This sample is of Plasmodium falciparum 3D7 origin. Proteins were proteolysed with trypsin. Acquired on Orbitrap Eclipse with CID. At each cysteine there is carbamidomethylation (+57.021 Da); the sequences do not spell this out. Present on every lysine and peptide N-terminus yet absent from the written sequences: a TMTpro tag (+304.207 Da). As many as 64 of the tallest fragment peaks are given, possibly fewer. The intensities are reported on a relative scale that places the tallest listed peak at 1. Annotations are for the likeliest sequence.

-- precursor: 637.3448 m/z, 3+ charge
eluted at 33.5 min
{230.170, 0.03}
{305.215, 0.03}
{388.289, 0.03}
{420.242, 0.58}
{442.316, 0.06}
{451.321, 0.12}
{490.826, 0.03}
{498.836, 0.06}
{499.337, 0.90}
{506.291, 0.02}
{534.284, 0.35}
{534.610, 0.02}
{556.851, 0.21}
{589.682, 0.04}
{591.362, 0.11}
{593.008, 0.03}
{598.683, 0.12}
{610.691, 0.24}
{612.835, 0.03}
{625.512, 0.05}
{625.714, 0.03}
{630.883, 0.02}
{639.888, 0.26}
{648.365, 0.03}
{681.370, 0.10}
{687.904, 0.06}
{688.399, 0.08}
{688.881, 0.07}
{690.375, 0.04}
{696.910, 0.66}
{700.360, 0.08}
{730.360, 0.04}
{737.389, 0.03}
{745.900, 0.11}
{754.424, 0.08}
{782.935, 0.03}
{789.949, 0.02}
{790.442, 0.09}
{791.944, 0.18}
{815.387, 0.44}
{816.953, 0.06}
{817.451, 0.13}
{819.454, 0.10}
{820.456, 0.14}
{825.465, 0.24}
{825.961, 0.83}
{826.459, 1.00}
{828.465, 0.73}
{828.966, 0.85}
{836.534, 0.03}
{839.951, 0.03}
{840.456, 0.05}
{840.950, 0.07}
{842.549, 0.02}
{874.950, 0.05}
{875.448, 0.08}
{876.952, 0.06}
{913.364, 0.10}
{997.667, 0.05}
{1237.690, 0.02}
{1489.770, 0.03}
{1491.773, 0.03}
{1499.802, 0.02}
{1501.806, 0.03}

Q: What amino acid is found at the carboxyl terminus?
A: Lysine, symbol K.

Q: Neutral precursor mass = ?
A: With 1.00728 as the proton mass, (m/z − 1.00728) × 3 = 1909.013 Da.

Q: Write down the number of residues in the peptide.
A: A total of 8 residues.

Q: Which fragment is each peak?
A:
* 305.22 = whole tag
* 420.24 = b1
* 442.32 = y2(2+)
* 451.32 = y1
* 490.83 = y3-NH3(2+)
* 499.34 = y3(2+)
* 506.29 = a2
* 534.28 = b2
* 556.85 = y4(2+)
* 591.36 = y5-H3PO4(2+)
* 639.89 = y6-H3PO4(2+)
* 681.37 = b7-H3PO4(2+)
* 688.88 = y6(2+)
* 696.91 = y7-H3PO4(2+)
* 700.36 = b4-H3PO4
* 730.36 = b7(2+)
* 737.39 = y7-NH3(2+)
* 745.90 = y7(2+)
* 815.39 = b5-H3PO4
* 913.36 = b5
* 997.67 = y3

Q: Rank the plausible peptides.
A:
#1 DNPS(+79.97)DNKK, 0.99

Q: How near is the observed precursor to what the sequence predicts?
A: Error -0.1 ppm vs. calculated m/z 637.3449.